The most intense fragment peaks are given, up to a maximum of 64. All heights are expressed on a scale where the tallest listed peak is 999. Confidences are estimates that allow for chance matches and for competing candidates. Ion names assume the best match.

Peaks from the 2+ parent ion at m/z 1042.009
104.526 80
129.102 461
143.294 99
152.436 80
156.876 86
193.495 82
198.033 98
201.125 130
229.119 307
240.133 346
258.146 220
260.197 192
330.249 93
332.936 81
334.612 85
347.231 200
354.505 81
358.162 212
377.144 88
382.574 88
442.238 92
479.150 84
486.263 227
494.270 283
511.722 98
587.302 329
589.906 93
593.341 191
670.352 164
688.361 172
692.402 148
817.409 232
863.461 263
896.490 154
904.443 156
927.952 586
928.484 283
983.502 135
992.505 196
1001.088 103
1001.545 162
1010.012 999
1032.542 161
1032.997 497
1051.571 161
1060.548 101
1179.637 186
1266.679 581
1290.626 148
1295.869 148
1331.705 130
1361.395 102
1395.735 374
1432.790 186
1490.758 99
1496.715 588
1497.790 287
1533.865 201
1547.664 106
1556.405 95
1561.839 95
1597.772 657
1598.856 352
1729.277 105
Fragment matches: 260.197 is y2 +LK, 347.231 is y3 +S, 494.270 is y4 +M[Oxidation], 593.341 is y5 +V, 692.402 is y6 +V, 1496.715 is y13, 1597.772 is y14 +T, 927.952 is y16(2+) +EK, 229.119 is b2 +VE, 358.162 is b3 +E, 486.263 is b4 +K, 587.302 is b5 +T, 688.361 is b6 +T, 817.409 is b7 +E, 904.443 is b8 +S, 129.102 is y1-H2O, 670.352 is b6-H2O, 201.125 is a2, 1010.012 is p-CH4SO(2+), 1032.997 is p-H2O(2+)
Candidate: VEEKTTESQEETVVM[Oxidation]SLK (confidence 0.99)
Modified residues: oxidation on M15; Formula: C86H147N21O36S; Theoretical neutral mass: 2082.0038 Da; Protein: Caldesmon (CALD1, Q05682); Protein positions: 212-229; Species: Homo sapiens; Measured neutral mass: 2082.003 Da; Order not fixed by the main ion series: V1-E2, Q9-T12, L17-K18

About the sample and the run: The sample was obtained from Homo sapiens. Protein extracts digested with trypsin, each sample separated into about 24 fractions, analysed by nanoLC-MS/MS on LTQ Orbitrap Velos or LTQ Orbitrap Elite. Fragmentation | HCD.